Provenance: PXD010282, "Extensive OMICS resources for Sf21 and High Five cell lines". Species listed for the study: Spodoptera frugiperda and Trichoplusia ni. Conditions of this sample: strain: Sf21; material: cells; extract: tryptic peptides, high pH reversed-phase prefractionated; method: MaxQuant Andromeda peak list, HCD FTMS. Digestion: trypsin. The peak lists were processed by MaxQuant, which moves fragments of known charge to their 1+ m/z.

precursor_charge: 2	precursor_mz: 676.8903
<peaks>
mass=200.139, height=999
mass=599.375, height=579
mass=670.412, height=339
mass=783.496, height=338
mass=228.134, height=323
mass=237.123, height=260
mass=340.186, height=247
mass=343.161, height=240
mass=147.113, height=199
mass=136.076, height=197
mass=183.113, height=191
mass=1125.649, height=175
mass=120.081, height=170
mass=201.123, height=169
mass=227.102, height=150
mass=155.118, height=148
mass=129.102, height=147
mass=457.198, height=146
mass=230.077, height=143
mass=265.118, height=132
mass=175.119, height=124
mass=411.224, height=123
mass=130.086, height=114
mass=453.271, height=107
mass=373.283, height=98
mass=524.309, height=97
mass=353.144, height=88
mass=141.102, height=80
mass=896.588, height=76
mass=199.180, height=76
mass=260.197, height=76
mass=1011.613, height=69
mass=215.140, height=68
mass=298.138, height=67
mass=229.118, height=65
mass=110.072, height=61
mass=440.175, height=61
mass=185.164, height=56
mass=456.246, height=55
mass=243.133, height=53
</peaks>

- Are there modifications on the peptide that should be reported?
  No, none.

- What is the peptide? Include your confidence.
  #1 NINDIIAPELLK (99%)

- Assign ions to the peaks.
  {"129.102": "y1-H2O", "130.086": "y1-NH3", "147.113": "y1", "200.139": "a2", "201.123": "internal DI-CO", "215.140": "internal EL-CO", "227.102": "internal PE", "228.134": "b2", "229.118": "internal DI", "230.077": "internal ND", "243.133": "internal EL", "260.197": "y2", "298.138": "internal APE", "340.186": "internal PEL", "343.161": "internal IND", "373.283": "y3", "411.224": "internal IAPE", "440.175": "b4-NH3", "453.271": "internal PELL", "456.246": "internal INDI", "599.375": "y5", "670.412": "y6", "783.496": "y7", "896.588": "y8", "1011.613": "y9", "1125.649": "y10"}

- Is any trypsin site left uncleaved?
  Zero missed sites.

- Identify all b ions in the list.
  b2.

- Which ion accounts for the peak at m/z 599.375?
  m/z 599.375: y5, the last 5 residues (PELLK), charge 1+.

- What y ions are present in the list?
  y1, y2, y3, y5, y6, y7, y8, y9 and y10.